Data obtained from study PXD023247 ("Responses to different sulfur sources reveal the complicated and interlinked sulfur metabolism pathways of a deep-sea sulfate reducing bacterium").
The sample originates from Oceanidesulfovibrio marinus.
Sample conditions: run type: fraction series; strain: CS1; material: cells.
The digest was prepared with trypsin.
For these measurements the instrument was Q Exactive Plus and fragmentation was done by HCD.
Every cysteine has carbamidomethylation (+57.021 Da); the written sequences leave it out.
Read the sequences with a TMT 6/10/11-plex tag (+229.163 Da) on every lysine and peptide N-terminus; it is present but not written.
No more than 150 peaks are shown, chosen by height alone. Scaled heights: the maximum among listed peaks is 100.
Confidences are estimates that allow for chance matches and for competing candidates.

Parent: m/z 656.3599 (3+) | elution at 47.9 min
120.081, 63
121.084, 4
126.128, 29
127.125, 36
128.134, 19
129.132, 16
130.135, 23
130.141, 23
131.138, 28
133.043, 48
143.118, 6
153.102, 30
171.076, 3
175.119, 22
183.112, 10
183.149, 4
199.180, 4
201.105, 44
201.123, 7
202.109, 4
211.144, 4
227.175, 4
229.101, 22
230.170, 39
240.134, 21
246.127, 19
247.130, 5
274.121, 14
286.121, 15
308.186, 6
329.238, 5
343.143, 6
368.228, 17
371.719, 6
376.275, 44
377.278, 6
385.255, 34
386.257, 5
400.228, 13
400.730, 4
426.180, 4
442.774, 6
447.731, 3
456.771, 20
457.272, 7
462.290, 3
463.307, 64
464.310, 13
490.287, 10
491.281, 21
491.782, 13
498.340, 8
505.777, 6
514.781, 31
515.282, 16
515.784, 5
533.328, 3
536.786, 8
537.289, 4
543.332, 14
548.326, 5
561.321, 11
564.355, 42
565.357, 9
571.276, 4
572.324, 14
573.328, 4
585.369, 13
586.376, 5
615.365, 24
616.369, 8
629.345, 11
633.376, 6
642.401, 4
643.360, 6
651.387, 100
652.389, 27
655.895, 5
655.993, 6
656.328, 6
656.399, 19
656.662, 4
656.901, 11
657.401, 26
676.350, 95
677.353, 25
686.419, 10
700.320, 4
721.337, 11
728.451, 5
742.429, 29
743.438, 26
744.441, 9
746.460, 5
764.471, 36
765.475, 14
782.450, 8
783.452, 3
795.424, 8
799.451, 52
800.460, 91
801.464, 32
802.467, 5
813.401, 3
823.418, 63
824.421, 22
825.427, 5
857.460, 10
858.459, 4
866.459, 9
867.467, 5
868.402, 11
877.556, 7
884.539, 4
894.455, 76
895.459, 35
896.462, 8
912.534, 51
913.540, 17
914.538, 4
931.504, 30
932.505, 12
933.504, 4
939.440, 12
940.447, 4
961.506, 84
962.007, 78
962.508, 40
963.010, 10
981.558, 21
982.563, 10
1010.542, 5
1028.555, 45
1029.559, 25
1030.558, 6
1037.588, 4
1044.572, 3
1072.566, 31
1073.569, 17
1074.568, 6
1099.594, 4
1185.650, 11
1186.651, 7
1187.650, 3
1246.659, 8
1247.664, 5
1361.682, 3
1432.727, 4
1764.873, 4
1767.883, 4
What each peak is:
- 133.043: immonium C(cam)
- 230.170: tag ion
- 127.125: reporter ion
- 742.429: b5
- 126.128: reporter ion
- 131.138: reporter ion
- 743.438: b5 13C
- 615.365: a4
- 130.141: reporter ion
- 130.135: reporter ion
- 175.119: y1
- 128.134: reporter ion
- 129.132: reporter ion
- 857.460: b6
- 744.441: b5 13C2
- 616.369: a4 13C
- 643.360: b4
- 700.320: y5
- 571.276: y4
- 858.459: b6 13C
- 813.401: y6
Candidate: ADNLVDIALLEHCVR
Reliability: 90%
Could also be: n/a
PTMs: only the fixed ones | Precursor mass error: +3.5 ppm | Share of listed intensity explained: 15% | Bonds covered: 7 of 14 | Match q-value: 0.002 | Source protein: Glutamine--tRNA ligase (glnS, A0ABX6NML9) | Protein positions: 322-336 | Taxon: Oceanidesulfovibrio marinus